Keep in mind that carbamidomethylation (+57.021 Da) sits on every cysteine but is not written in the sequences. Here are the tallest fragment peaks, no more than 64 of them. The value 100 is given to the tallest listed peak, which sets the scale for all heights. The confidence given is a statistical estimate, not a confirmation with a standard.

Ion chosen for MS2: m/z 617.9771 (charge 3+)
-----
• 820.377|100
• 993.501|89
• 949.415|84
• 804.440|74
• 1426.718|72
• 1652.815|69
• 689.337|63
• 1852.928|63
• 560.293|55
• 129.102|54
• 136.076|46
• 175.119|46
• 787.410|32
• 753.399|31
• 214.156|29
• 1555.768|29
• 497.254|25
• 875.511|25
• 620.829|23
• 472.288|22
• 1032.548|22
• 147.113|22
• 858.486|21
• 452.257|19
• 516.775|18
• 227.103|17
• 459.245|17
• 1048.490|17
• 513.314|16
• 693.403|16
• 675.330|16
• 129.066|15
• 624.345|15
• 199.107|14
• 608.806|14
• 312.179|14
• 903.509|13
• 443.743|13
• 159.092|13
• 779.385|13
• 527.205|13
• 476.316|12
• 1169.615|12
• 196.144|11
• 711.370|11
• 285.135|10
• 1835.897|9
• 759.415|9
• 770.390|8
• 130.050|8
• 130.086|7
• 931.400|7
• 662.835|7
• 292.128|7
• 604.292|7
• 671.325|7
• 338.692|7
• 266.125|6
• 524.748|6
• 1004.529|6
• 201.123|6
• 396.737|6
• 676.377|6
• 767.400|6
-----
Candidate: KRLDYQVEMETFHR (confident)
Modifications: none; Calculated mass: 1850.9098 Da; Share of listed intensity explained: 47%; Protein match: ATP synthase subunit b (NEMVEDRAFT_v1g203782, A7RXX3); Species: Nematostella vectensis
Matched peaks:
136.076  immonium Y
175.119  y1
285.135  internal-FH
292.128  internal-YQ
312.179  y2
338.692  b5 2+
443.743  b7-NH3 2+
452.257  b7 2+
459.245  y3
513.314  b4
516.775  b8 2+
524.748  y8 2+
560.293  y4
671.325  y5-H2O
676.377  b5
689.337  y5
787.410  b6-NH3
804.440  b6
820.377  y6
875.511  a7
903.509  b7
931.400  y7-H2O
949.415  y7
1032.548  b8
1048.490  y8

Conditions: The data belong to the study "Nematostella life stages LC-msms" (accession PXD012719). Sample: Nematostella vectensis. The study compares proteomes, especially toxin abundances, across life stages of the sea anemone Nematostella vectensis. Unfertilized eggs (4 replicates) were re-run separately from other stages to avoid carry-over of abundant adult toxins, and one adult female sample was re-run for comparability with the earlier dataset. The peptides result from digestion with trypsin. The mass spectrometer was Q Exactive. Multiply charged fragments may be listed at their singly charged m/z, since the data were charge-deconvoluted.